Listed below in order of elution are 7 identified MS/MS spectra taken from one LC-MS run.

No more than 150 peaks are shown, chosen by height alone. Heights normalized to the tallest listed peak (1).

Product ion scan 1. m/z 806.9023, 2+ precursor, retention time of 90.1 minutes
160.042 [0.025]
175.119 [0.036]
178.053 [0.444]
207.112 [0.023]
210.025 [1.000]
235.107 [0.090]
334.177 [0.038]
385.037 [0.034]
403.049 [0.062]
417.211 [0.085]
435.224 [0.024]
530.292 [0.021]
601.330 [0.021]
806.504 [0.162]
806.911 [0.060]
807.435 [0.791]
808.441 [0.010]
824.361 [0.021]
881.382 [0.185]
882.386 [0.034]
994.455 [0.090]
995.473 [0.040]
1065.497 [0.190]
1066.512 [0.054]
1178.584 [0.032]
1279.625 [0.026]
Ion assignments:
m/z 175.119: y1
m/z 824.361: y7
m/z 881.382: y8
m/z 994.455: y9
m/z 1065.497: y10
m/z 1178.584: y11
m/z 1279.625: y12
m/z 235.107: b2
m/z 334.177: b3
m/z 435.224: b4
m/z 417.211: b4-H2O
m/z 530.292: b5-H2O
m/z 601.330: b6-H2O
m/z 207.112: a2
m/z 882.386: y8 isotope
Proposed peptides: {"AYVTIAIGC[+57.0215]TGGHHR": "99%"}
Backbone bonds with an ion: 8 of 14
Neutral mass: 1611.790 Da
Order taken from the database: A1-Y2, C9-H14

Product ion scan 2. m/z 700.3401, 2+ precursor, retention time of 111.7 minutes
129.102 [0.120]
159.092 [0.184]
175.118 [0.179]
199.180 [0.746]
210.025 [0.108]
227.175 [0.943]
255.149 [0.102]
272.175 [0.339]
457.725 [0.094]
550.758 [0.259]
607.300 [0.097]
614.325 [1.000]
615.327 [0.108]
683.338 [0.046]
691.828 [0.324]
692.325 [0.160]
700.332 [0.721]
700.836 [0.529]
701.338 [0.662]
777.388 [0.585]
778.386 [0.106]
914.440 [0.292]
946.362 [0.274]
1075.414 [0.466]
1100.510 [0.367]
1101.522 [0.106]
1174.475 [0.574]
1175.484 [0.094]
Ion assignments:
m/z 175.118: y1
m/z 614.325: y5
m/z 777.388: y6
m/z 914.440: y7
m/z 457.725: y7 2+
m/z 1100.510: y9
m/z 550.758: y9 2+
m/z 607.300: y10 2+
m/z 272.175: a2
m/z 691.828: p-NH3 2+
m/z 159.092: Imm-W
m/z 615.327: y5 isotope
m/z 692.325: p-NH3 2+ isotope
m/z 778.386: y6 isotope
m/z 1101.522: y9 isotope
Proposed peptides: {"WLDAHYPNVER": "99%"}
Backbone bonds with an ion: 6 of 10
Neutral mass: 1398.666 Da
Order taken from the database: D3-A4, P7-E10

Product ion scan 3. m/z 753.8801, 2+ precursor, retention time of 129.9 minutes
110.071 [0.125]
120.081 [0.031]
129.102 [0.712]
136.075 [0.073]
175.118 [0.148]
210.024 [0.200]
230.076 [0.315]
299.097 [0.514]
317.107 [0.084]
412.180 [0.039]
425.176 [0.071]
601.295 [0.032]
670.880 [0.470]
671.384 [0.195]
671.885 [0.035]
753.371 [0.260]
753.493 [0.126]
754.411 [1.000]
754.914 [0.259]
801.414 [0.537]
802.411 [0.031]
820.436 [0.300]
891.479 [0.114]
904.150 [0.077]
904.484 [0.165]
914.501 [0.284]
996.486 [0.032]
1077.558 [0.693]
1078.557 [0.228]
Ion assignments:
m/z 175.118: y1
m/z 601.295: y5
m/z 801.414: y7
m/z 914.501: y8
m/z 1077.558: y9
m/z 230.076: b2
m/z 317.107: b3
m/z 299.097: b3-H2O
m/z 412.180: b4-H2O
m/z 136.075: Imm-Y
m/z 802.411: y7 isotope
m/z 1078.557: y9 isotope
Proposed peptides: {"NDSIYLSIQNSPR": "99%"}
Backbone bonds with an ion: 7 of 12
Neutral mass: 1505.746 Da
Order taken from the database: N1-D2, S7-I8, Q9-P12

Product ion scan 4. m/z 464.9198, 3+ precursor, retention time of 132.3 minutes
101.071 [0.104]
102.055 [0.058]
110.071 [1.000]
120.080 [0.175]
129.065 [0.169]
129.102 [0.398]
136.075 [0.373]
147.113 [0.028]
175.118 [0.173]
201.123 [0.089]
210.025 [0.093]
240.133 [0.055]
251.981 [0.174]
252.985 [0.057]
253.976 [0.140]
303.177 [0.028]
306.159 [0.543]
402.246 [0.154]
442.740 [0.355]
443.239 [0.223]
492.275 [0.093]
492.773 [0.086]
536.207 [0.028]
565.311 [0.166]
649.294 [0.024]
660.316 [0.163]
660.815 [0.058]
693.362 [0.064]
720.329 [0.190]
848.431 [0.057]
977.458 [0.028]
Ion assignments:
m/z 175.118: y1
m/z 303.177: y2
m/z 402.246: y3
m/z 565.311: y4
m/z 693.362: y6
m/z 201.123: b2
m/z 101.071: Imm-Q
m/z 102.055: Imm-E
m/z 136.075: Imm-Y
Proposed peptides: {"LSSLLGEGAYVQR": "99%"}
Backbone bonds with an ion: 6 of 12
Neutral mass: 1391.738 Da
Order taken from the database: L1-S2, S3-E7, G8-A9

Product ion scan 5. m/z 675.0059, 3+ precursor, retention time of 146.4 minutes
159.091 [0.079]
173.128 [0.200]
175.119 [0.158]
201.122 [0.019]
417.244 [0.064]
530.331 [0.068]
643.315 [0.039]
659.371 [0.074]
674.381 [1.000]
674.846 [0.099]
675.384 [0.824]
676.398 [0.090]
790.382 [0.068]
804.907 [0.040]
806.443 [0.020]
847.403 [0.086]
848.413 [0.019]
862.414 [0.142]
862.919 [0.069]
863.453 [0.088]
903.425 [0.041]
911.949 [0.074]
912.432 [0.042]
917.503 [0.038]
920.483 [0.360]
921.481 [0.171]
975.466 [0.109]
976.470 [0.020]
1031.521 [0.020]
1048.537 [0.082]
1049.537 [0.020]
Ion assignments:
m/z 175.119: y1
m/z 417.244: y3
m/z 530.331: y4
m/z 659.371: y5
m/z 806.443: y6
m/z 863.453: y7
m/z 920.483: y8
m/z 1048.537: y9
m/z 911.949: y16 2+
m/z 201.122: b2
m/z 643.315: b6
m/z 790.382: b7
m/z 847.403: b8
m/z 975.466: b9
m/z 1031.521: y9-NH3
m/z 903.425: y16-NH3 2+
m/z 173.128: a2
m/z 848.413: b8 isotope
m/z 921.481: y8 isotope
m/z 976.470: b9 isotope
m/z 1049.537: y9 isotope
Proposed peptides: {"SLGRDNFGQQGGFEIIER": "99%"}
Backbone bonds with an ion: 12 of 17
Neutral mass: 2021.996 Da
Order taken from the database: S1-L2, G3-N6, I16-E17

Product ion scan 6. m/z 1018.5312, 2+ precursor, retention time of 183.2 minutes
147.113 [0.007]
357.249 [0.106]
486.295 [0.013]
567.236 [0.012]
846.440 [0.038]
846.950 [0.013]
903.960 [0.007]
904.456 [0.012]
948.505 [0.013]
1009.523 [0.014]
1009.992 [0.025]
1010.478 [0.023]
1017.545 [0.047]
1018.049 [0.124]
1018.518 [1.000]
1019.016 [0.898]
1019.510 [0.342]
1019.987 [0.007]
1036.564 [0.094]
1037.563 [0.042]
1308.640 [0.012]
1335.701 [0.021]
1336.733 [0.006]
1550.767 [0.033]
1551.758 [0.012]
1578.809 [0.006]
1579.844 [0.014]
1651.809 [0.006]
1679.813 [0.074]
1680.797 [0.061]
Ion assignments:
m/z 147.113: y1
m/z 357.249: y3
m/z 486.295: y4
m/z 1308.640: b11
m/z 1550.767: b13
m/z 1679.813: b14
m/z 1651.809: a14
m/z 1009.523: p-H2O 2+
m/z 1551.758: b13 isotope
Proposed peptides: {"LFREIMSSC[+57.0215]LALEEPLK": "90%"}
Backbone bonds with an ion: 4 of 16
Neutral mass: 2035.048 Da
Order taken from the database: L1-A11, L12-E13, P15-L16

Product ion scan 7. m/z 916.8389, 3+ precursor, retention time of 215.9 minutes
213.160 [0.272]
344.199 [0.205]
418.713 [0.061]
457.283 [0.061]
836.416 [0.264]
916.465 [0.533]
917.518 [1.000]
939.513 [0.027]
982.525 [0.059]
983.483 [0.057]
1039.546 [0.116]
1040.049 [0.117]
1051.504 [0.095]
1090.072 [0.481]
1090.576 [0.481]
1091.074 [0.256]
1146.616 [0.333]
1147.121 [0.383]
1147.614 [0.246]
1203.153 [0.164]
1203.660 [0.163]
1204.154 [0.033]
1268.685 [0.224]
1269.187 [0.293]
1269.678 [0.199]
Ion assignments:
m/z 836.416: y7
m/z 418.713: y7 2+
m/z 983.483: y8
m/z 982.525: y17 2+
m/z 1039.546: y18 2+
m/z 1090.072: y19 2+
m/z 1146.616: y20 2+
m/z 1203.153: y21 2+
m/z 1268.685: y22 2+
m/z 213.160: b2
m/z 344.199: b3
m/z 457.283: b4
m/z 1040.049: y18 2+ isotope
m/z 1090.576: y19 2+ isotope
m/z 1091.074: y19 2+ 2nd isotope
m/z 1147.121: y20 2+ isotope
m/z 1147.614: y20 2+ 2nd isotope
m/z 1203.660: y21 2+ isotope
m/z 1204.154: y21 2+ 2nd isotope
m/z 1269.187: y22 2+ isotope
m/z 1269.678: y22 2+ 2nd isotope
Proposed peptides: {"LVMLLTNSPSIRDVILFPHMRPQA": "90%"}
Backbone bonds with an ion: 8 of 23
Neutral mass: 2747.495 Da
Order taken from the database: L1-V2, S8-L16, P18-A24

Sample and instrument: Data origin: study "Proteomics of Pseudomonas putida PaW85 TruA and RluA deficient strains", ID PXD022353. Derived from Pseudomonas putida KT2440. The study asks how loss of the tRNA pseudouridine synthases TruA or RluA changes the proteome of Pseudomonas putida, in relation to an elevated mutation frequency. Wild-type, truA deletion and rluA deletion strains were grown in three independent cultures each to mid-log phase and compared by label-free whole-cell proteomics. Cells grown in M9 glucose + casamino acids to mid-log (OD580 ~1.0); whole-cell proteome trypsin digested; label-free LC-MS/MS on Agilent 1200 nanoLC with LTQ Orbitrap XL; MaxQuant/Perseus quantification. The sample: strain: PaW85 (KT2440 isogenic); material: whole cells; genotype: wild type; medium: M9 glucose + casamino acids; time: mid-log phase. Digested with trypsin. Analysis was carried out on LTQ Orbitrap XL.